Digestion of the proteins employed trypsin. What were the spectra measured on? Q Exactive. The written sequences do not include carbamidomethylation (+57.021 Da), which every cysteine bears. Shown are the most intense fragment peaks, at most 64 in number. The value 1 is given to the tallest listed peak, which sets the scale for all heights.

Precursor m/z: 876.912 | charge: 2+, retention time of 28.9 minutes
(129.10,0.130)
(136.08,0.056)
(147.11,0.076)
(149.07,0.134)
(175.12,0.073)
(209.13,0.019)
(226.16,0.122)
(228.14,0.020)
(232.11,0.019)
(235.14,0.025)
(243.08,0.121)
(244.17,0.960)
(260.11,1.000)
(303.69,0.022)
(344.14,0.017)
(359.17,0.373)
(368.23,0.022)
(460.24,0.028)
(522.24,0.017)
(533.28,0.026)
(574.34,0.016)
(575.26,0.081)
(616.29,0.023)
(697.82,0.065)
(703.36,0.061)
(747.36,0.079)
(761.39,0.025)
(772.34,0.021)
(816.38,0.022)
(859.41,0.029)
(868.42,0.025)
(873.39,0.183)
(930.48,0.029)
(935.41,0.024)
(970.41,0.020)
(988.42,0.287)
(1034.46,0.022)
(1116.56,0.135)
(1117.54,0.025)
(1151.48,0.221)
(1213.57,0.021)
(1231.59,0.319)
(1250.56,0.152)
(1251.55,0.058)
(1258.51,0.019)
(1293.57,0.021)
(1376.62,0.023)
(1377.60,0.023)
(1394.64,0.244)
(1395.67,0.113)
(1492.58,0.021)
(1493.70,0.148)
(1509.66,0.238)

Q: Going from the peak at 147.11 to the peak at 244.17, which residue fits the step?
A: The gap equals 97.06 and corresponds to proline (P), which has a residue mass of 97.05.

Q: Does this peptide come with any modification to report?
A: No modifications to list.

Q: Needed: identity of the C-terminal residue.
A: Lysine, written K.

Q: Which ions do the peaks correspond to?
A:
y1 +K 147.11
y2 +P 244.17
y4 +TD 460.24
y5 +D 575.26
y6 +K 703.36
y8 +NL 930.48
y10 +GE 1116.56
y11 +D 1231.59
y11(2+) 616.29
y13 +VY 1493.70
y13(2+) 747.36
b2 +MQ 260.11
b3 +V 359.17
b4 +Y 522.24
b11 1293.57
b12 +T 1394.64
b12(2+) 697.82
b13 +D 1509.66
y1-H2O 129.10
y2-H2O 226.16
y11-H2O 1213.57
b2-NH3 243.08
b12-H2O 1376.62
b12-NH3 1377.60
a2 232.11
QV internal 228.14
immonium Y 136.08

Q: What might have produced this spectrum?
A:
1. MQVYDGENLKDTDPK: 99%